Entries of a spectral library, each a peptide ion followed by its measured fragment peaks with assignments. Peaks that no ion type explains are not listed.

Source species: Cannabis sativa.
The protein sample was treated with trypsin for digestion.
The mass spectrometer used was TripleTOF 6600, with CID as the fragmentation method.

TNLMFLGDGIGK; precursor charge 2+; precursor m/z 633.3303
mz: 1050.559, int: 23 "y10"
mz: 937.474, int: 45 "y9"
mz: 806.437, int: 100 "y8"
mz: 659.368, int: 64 "y7"
mz: 546.281, int: 45 "y6"
mz: 374.238, int: 55 "y4"
mz: 329.183, int: 27 "b3"
mz: 317.219, int: 14 "y3"
mz: 301.191, int: 9 "a3"
mz: 216.099, int: 100 "b2"
mz: 147.113, int: 14 "y1"
mz: 129.100, int: 32 "y1-H2O"
mz: 120.081, int: 64 "immonium F"
Chance of being right: 99%

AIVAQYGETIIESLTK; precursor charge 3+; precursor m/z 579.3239
mz: 803.482, int: 60 "y7"
mz: 703.383, int: 20 "b7"
mz: 690.408, int: 100 "y6"
mz: 646.364, int: 20 "b6"
mz: 577.315, int: 50 "y5"
mz: 462.235, int: 20 "internal-VAQY"
mz: 448.271, int: 30 "y4"
mz: 431.210, int: 20 "internal-ESLT"
mz: 355.238, int: 20 "b4"
mz: 299.170, int: 30 "internal-VAQ"
mz: 185.125, int: 80 "b2"
mz: 157.135, int: 100 "a2"
mz: 147.113, int: 20 "y1"
mz: 129.103, int: 30 "y1-H2O"
Chance of being right: 99%

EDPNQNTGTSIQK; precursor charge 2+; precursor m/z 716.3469
mz: 1187.595, int: 11 "y11"
mz: 1090.561, int: 41 "y10"
mz: 976.498, int: 14 "y9"
mz: 959.466, int: 19 "y9-NH3"
mz: 848.450, int: 72 "y8"
mz: 831.416, int: 7 "y8-NH3"
mz: 781.310, int: 7 "b7-H2O"
mz: 734.413, int: 35 "y7"
mz: 633.351, int: 49 "y6"
mz: 594.306, int: 100 "y11++"
mz: 585.804, int: 12 "y11-H2O++ isotope"
mz: 585.786, int: 25 "y11-NH3++"
mz: 585.301, int: 9 "y11-H2O++"
mz: 584.233, int: 11 "b5"
mz: 576.327, int: 12 "y5"
mz: 566.228, int: 5 "b5-H2O"
mz: 475.290, int: 34 "y4"
mz: 438.167, int: 19 "b4-H2O"
mz: 388.259, int: 5 "y3"
mz: 340.161, int: 35 "internal-PNQ"
mz: 275.171, int: 27 "y2"
mz: 258.144, int: 32 "y2-NH3"
mz: 257.160, int: 21 "y2-H2O"
mz: 245.073, int: 11 "b2"
mz: 147.113, int: 16 "y1"
mz: 130.087, int: 7 "y1-NH3"
mz: 129.103, int: 9 "y1-H2O"
Chance of being right: 99%

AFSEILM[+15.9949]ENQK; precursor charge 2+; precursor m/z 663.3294
mz: 1107.534, int: 71 "y9"
mz: 1020.501, int: 35 "y8"
mz: 891.451, int: 24 "y7"
mz: 778.383, int: 76 "y6"
mz: 761.346, int: 18 "y6-NH3"
mz: 665.301, int: 24 "y5"
mz: 601.299, int: 24 "y5-CH4SO"
mz: 518.258, int: 29 "y4"
mz: 435.185, int: 18 "b4"
mz: 417.176, int: 29 "b4-H2O"
mz: 389.220, int: 24 "y3"
mz: 306.150, int: 29 "b3"
mz: 219.114, int: 88 "b2"
mz: 191.116, int: 100 "a2"
mz: 147.115, int: 24 "y1"
mz: 129.102, int: 35 "y1-H2O"
mz: 120.081, int: 94 "immonium F"
Chance of being right: 99%

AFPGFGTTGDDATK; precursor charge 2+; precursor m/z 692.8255
mz: 1166.529, int: 32 "y12"
mz: 1069.473, int: 49 "y11"
mz: 1051.466, int: 3 "y11-H2O"
mz: 1012.445, int: 15 "y10"
mz: 994.446, int: 3 "y10-H2O"
mz: 865.390, int: 33 "y9"
mz: 848.357, int: 8 "y9-NH3"
mz: 847.370, int: 4 "y9-H2O"
mz: 808.368, int: 3 "y8"
mz: 707.321, int: 16 "y7"
mz: 678.315, int: 6 "b7"
mz: 606.264, int: 10 "y6"
mz: 583.771, int: 100 "y12++"
mz: 574.764, int: 7 "y12-H2O++"
mz: 434.222, int: 8 "y4"
mz: 373.180, int: 3 "b4"
mz: 319.192, int: 11 "y3"
mz: 248.159, int: 7 "y2"
mz: 219.111, int: 3 "b2"
mz: 191.117, int: 19 "a2"
mz: 155.080, int: 31 "internal-PG"
mz: 147.114, int: 9 "y1"
mz: 129.100, int: 10 "y1-H2O"
mz: 127.087, int: 7 "internal-PG-CO"
mz: 120.080, int: 29 "immonium F"
Chance of being right: 99%